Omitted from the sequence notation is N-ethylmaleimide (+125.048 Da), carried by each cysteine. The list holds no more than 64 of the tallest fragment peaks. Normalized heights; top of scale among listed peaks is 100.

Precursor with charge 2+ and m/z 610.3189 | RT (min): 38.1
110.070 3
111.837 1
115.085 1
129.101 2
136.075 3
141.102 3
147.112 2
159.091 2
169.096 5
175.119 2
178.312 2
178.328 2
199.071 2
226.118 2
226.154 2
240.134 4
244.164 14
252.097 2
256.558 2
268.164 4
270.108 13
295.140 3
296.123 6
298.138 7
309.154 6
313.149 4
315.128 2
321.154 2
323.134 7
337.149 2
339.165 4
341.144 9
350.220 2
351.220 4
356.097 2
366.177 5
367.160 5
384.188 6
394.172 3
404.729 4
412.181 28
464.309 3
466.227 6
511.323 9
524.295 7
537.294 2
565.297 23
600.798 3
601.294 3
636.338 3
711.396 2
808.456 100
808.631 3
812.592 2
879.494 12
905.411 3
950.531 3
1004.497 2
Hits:
  DGPAAPAEPAVPK: 99%
Mods: none; Matched intensity: 76%; Backbone bonds with an ion: 8 of 12; Neutral mass: 1218.623 Da
Annotated peaks:
ion	m/z
y1-18	129.101
int PA-28	141.102
y1	147.112
int PA	169.096
int GPA	226.118
y2-18	226.154
int PAA	240.134
y2	244.164
b3-18	252.097
int PAV	268.164
b3	270.108
int PAE	298.138
a4	313.149
b4-18	323.134
b4	341.144
a5	384.188
b5-18	394.172
y8^2	404.729
b5	412.181
int PAEPA	466.227
y5	511.323
y11^2	524.295
int PAEPAV	565.297
y7	711.396
y8	808.456
y9	879.494
y10	950.531

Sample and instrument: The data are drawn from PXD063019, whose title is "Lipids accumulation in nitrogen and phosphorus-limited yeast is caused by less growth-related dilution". The study's record names Yarrowia lipolytica and Rhodotorula toruloides. Sample conditions: strain: IFO0880; material: cells; method: label-free data-dependent acquisition, Orbitrap Fusion Lumos. The enzyme used for digestion was trypsin. For these spectra the fragmentation method was HCD.